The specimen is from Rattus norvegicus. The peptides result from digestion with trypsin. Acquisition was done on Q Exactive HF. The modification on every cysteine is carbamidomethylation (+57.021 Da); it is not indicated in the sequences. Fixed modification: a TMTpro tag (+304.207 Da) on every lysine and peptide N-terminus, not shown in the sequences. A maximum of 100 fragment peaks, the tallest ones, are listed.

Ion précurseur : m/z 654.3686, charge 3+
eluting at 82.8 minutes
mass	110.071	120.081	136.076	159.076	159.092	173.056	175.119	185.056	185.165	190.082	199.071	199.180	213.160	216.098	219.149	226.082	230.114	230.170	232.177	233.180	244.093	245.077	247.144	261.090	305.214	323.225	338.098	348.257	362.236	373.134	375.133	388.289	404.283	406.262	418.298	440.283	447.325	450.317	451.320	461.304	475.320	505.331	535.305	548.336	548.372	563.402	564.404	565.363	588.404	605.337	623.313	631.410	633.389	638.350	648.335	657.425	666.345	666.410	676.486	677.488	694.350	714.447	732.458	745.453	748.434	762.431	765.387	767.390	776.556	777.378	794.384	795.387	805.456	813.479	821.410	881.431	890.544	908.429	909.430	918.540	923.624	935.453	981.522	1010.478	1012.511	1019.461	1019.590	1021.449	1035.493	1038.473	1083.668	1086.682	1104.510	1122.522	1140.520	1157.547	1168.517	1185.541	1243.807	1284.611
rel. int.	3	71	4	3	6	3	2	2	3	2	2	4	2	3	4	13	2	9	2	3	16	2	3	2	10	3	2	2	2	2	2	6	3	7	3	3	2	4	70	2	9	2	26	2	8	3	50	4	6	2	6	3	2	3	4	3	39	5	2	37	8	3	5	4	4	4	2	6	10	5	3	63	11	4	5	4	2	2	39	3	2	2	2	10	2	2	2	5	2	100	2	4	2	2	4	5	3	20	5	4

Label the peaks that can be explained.
y1+ = 451.320, y2+ = 564.404, y3+ = 677.488, y4+ = 776.556, y5+ = 923.624, b1+ = 406.262, b2+ = 535.305, b3+ = 666.345, b4+ = 795.387, b5+ = 909.430, b6+ = 1038.473, b7+ = 1185.541, b8+ = 1284.611, b3-H2O+ = 648.335, b4-H2O+ = 777.378, b6-NH3+ = 1021.449, b7-NH3+ = 1168.517, a3+ = 638.350, a4+ = 767.390, a5+ = 881.431, a6+ = 1010.478, a7+ = 1157.547, internal VL-CO = 185.165, internal VL = 213.160, internal EN-CO = 216.098, internal FV-CO = 219.149, internal EN-H2O = 226.082, internal EN = 244.093, internal FV = 247.144, internal EM = 261.090, internal ENE = 373.134, internal MEN = 375.133, Imm-F = 120.081, whole tag = 305.214

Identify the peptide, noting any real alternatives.
* TEMENEFVLIK (almost certain, 99%)